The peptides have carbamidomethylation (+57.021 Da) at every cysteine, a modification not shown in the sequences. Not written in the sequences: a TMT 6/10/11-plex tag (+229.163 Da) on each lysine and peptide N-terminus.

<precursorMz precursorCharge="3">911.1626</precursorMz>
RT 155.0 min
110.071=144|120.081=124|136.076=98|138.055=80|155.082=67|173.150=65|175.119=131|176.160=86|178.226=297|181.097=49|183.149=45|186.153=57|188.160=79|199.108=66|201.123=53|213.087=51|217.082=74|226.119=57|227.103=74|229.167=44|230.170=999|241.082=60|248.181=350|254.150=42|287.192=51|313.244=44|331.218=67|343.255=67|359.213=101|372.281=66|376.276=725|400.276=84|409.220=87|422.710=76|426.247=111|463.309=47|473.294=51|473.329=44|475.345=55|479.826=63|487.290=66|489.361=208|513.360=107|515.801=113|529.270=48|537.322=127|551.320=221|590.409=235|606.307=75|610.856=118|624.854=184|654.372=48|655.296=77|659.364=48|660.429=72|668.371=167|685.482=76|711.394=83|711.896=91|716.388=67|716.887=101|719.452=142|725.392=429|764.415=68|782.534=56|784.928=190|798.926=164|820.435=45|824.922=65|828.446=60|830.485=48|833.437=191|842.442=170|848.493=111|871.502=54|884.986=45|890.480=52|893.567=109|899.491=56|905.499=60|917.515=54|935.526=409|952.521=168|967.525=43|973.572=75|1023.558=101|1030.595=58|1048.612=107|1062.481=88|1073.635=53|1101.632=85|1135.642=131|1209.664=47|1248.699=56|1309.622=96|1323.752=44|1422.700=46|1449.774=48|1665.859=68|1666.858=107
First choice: EQKEGAFSNFSISEETIK, firm
Elemental formula: C113[13C]12H198N25[15N]3O39
Calculated monoisotopic mass: 2730.4685 Da
Precursor mass error: -0.9 ppm
Share of listed intensity explained: 54%
Organism: Mus musculus
Observed mass: 2730.466 Da
Interpreted peaks: imm(F) at 120.081, SI internal at 201.123, SE internal at 217.082, intact tag at 230.170, y3-NH3²⁺ at 287.192, a1 at 331.218, b1 at 359.213, y1 at 376.276, b4²⁺ at 487.290, y2 at 489.361, b5²⁺ at 515.801, b6²⁺ at 551.320, y3 at 590.409, b7²⁺ at 624.854, b8-H2O²⁺ at 659.364, b8²⁺ at 668.371, b9-H2O²⁺ at 716.388, b9-H2O²⁺ isotope at 716.887, y4 at 719.452, b9²⁺ at 725.392, b10²⁺ at 798.926, y5-H2O at 830.485, b11-H2O²⁺ at 833.437, b11²⁺ at 842.442, y5 at 848.493, y6-H2O at 917.515, y6 at 935.526, b4 at 973.572, b5 at 1030.595, y7 at 1048.612, a6 at 1073.635, b6 at 1101.632, y8 at 1135.642, b7 at 1248.699, b9 at 1449.774, b11-H2O at 1665.859, b11-NH3 at 1666.858

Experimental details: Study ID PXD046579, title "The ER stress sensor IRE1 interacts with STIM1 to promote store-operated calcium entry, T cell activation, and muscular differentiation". The biological material was derived from Mus musculus. The sample: strain: mouse embryonic fibroblasts; material: cells; medium: 25 mM glucose medium; extract: Fe-NTA phosphopeptide enrichment; mixed genotypes: IRE1 knockout and IRE1 knockout with IRE1-HA re-expression. The protease here was trypsin. Tandem mass spectra were obtained on Orbitrap Fusion Lumos by means of HCD fragmentation.